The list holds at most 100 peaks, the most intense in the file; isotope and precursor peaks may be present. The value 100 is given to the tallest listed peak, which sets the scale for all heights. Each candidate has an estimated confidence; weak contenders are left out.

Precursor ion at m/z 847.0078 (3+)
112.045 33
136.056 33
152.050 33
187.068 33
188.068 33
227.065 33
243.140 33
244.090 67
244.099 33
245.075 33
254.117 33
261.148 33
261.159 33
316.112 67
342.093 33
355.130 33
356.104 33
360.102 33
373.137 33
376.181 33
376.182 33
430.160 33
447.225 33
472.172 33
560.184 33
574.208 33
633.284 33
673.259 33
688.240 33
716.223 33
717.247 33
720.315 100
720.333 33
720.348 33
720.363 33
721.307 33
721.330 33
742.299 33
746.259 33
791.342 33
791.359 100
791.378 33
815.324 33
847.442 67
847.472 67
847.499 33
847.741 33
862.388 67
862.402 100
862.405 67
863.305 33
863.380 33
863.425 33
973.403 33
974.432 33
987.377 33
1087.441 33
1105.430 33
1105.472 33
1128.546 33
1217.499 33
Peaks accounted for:
261.159	y3
376.182	y4
447.225	y5
633.284	y7
720.315	y8
791.359	y9
862.388	y10
1105.472	y12
863.305	b8
973.403	y11-NH3
472.172	b5-H2O
716.223	b7-H2O
316.112	internal AED
342.093	internal DED-H2O
360.102	internal DED
373.137	internal ADAD
430.160	internal DADQ
Proposed sequence: SSAEDEDEAADADQDQAASDAADGGK (prob. 0.90)
Modified residues: none; Formula: C96H147N29O52; Theoretical neutral mass: 2537.9750 Da; Intensity explained: 32%; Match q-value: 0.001; From protein: BP28 C-terminal domain-containing protein (CHLRE_12g548000v5, A0A2K3D6D3); Organism: Chlamydomonas reinhardtii; Neutral mass: 2538.002 Da; Stretches of unproven order: S1-E8, A9-Q14, D15-Q16, D20-A21, G24-K26

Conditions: The sample was sourced from Chlamydomonas reinhardtii. Peptides were produced with trypsin as the protease. The spectra were recorded on TripleTOF 5600.